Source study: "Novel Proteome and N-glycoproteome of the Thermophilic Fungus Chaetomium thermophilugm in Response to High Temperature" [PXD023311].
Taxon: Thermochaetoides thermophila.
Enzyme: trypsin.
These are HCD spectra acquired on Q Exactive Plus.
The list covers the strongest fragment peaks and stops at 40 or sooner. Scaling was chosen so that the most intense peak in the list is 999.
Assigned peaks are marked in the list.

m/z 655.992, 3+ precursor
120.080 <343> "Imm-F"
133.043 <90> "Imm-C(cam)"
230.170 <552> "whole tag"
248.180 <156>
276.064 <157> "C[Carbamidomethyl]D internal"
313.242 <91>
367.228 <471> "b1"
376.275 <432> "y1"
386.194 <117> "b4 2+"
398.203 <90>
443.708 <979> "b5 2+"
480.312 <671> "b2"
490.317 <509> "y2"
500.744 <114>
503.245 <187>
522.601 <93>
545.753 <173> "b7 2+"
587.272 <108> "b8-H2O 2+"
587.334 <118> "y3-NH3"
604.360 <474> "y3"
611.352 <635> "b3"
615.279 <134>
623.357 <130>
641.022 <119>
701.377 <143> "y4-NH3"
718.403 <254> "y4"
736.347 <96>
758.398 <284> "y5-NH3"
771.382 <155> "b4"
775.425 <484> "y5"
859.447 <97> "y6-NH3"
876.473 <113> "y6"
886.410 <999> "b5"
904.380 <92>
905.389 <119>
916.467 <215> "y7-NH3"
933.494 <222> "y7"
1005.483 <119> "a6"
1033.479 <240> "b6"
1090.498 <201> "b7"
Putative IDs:
1. [TMT6plex]-HIMC[Carbamidomethyl]DFGTGNNNK[TMT6plex] | high
Modifications: a TMT 6/10/11-plex tag on the N-terminus, carbamidomethylation on C4 and a TMT 6/10/11-plex tag on K13
Bonds covered: 12 of 12
From protein: Spliceosomal protein DIB1 (CTHT_0027370, G0S743)
Organism: Chaetomium thermophilum